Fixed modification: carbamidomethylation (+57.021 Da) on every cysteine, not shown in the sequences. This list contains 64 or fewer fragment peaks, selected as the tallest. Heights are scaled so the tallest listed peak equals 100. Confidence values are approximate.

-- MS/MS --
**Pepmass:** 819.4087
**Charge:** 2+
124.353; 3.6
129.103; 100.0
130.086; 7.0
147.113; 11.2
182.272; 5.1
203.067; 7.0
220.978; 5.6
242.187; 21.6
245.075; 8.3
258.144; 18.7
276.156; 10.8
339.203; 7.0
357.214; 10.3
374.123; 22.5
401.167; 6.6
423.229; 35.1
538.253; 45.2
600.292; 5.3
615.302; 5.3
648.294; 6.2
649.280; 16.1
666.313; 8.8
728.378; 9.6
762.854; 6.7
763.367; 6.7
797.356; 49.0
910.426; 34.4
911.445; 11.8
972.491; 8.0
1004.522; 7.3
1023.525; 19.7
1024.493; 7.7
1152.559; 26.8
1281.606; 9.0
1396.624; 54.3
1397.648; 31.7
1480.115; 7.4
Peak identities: 129.103 y1-H2O, 130.086 y1-NH3, 147.113 y1, 242.187 b2, 258.144 y2-H2O, 276.156 y2, 339.203 b3-H2O, 357.214 b3, 374.123 DEE internal, 423.229 y3, 538.253 y4, 615.302 b5, 648.294 y5-H2O, 649.280 y5-NH3, 666.313 y5, 728.378 b6, 762.854 y12 2+, 797.356 y6, 910.426 y7, 972.491 b8, 1023.525 y8, 1152.559 y9, 1281.606 y10, 1396.624 y11
Possible sequences:
  LKDEELLMQN(deam)FEK [very strong]
Modifications: deamidation on N10; Elemental formula: C72H116N16O25S; Share of listed intensity explained: 83%; Cleavages seen: 12 of 12; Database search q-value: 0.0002; Order not shown by the fragments: none

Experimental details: The study's record names Spodoptera frugiperda and Trichoplusia ni. Proteolysis was carried out with trypsin. Multiply charged fragments may be listed at their singly charged m/z, since the data were charge-deconvoluted.